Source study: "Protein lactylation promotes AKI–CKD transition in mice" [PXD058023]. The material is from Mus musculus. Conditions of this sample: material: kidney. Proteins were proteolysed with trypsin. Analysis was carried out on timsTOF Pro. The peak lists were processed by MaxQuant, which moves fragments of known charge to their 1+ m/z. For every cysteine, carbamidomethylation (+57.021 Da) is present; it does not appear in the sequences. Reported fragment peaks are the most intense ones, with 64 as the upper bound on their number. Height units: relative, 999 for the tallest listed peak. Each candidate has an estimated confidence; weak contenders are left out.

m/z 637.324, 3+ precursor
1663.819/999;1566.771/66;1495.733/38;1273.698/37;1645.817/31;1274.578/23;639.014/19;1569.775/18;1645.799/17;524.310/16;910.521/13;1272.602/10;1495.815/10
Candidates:
1. FVPAEMGMHTVSVK[+86.0368]YK (confidence 0.40)
Precursor neutral mass: 1908.950 Da
Annotation:
1663.819/999 <y14>;1566.771/66 <y13>;1495.733/38 <y12>;1273.698/37 <unknown>;1645.817/31 <unknown>;1274.578/23 <unknown>;639.014/19 <unknown>;1569.775/18 <unknown>;1645.799/17 <y14-H2O>;524.310/16 <y3>;910.521/13 <y7>;1272.602/10 <unknown>;1495.815/10 <unknown>